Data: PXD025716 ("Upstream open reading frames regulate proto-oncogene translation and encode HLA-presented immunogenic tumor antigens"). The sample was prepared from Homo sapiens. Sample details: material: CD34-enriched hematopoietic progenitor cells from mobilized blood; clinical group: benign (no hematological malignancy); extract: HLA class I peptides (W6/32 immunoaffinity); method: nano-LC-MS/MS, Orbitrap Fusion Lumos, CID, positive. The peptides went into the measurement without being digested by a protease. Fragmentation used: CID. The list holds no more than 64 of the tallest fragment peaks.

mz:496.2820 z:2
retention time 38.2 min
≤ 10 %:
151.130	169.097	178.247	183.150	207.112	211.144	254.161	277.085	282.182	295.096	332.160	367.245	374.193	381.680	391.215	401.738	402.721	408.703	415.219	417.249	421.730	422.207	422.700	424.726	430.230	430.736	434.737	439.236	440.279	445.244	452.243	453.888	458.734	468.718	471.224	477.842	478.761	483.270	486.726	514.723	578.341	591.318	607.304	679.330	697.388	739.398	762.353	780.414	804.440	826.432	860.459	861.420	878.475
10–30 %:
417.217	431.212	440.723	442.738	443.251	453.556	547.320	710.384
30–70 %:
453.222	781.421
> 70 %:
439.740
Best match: LPAYGRTTL [almost certain, 99%]
PTMs: none; Elemental formula: C45H74N12O13; Matched intensity: 43%; Backbone bonds with an ion: 5 of 8; Observed mass: 990.549 Da
What each peak is: int(PA) 169.097, a2 183.150, b2 211.144, b3 282.182, int(PAY) 332.160, y7++ 391.215, a4 417.249, b8-H2O++ 421.730, b8++ 430.736, y8++ 439.740, b4 445.244, y5 547.320, y6 710.384, y7 781.421, b8 860.459, y8 878.475